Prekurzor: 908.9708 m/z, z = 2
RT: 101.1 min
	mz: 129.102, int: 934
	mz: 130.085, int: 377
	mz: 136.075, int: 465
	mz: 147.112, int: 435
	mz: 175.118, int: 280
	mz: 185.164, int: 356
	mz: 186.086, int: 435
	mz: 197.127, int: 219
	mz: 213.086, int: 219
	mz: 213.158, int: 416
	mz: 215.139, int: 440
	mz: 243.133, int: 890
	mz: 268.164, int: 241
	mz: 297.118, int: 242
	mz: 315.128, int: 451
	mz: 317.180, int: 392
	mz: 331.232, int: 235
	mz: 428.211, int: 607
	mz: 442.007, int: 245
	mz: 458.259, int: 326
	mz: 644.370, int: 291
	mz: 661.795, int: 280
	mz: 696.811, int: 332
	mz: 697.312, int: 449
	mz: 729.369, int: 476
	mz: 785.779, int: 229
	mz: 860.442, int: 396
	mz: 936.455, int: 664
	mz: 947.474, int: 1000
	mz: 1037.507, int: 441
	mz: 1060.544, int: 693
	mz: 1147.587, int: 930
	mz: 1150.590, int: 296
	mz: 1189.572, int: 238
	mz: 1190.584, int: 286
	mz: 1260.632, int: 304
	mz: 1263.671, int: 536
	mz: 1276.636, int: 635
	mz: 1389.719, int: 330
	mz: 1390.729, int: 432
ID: LEGQLESLSSEANQALK - 0.99
Elemental formula: C76H129N21O30; Theoretical neutral mass: 1815.9214 Da; Precursor error: +3.1 ppm; Share of listed intensity explained: 52%; Cleavages seen: 9 of 16; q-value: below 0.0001; Protein match: Golgin A3 (GOLGA3, A0A671TGZ9); Position in protein: 455-471; Organism: Sparus aurata; Residues whose order the peaks leave open: L1-E2, G3-Q4, S7-L8, S10-E11, A12-Q14, A15-L16
Peak labels:
	mz: 129.102, int: 934, assignment: y1-H2O
	mz: 130.085, int: 377, assignment: y1-NH3
	mz: 136.075, int: 465, assignment: ?
	mz: 147.112, int: 435, assignment: y1
	mz: 175.118, int: 280, assignment: ?
	mz: 185.164, int: 356, assignment: ?
	mz: 186.086, int: 435, assignment: GQ internal
	mz: 197.127, int: 219, assignment: ?
	mz: 213.086, int: 219, assignment: ?
	mz: 213.158, int: 416, assignment: ?
	mz: 215.139, int: 440, assignment: a2
	mz: 243.133, int: 890, assignment: b2
	mz: 268.164, int: 241, assignment: ?
	mz: 297.118, int: 242, assignment: EGQ-H2O internal
	mz: 315.128, int: 451, assignment: EGQ internal
	mz: 317.180, int: 392, assignment: ?
	mz: 331.232, int: 235, assignment: y3
	mz: 428.211, int: 607, assignment: b4
	mz: 442.007, int: 245, assignment: ?
	mz: 458.259, int: 326, assignment: ?
	mz: 644.370, int: 291, assignment: y6
	mz: 661.795, int: 280, assignment: ?
	mz: 696.811, int: 332, assignment: ?
	mz: 697.312, int: 449, assignment: ?
	mz: 729.369, int: 476, assignment: ?
	mz: 785.779, int: 229, assignment: ?
	mz: 860.442, int: 396, assignment: y8
	mz: 936.455, int: 664, assignment: ?
	mz: 947.474, int: 1000, assignment: y9
	mz: 1037.507, int: 441, assignment: ?
	mz: 1060.544, int: 693, assignment: ?
	mz: 1147.587, int: 930, assignment: y11
	mz: 1150.590, int: 296, assignment: ?
	mz: 1189.572, int: 238, assignment: ?
	mz: 1190.584, int: 286, assignment: ?
	mz: 1260.632, int: 304, assignment: ?
	mz: 1263.671, int: 536, assignment: ?
	mz: 1276.636, int: 635, assignment: y12
	mz: 1389.719, int: 330, assignment: y13
	mz: 1390.729, int: 432, assignment: y13 isotope

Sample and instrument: The sample originates from Sparus aurata. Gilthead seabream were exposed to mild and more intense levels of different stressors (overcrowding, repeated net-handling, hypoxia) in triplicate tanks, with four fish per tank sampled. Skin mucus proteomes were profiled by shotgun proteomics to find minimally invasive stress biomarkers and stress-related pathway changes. Experimental condition: material: skin mucus; treatment: hypoxia. The protease used was trypsin. The instrument used was Q Exactive.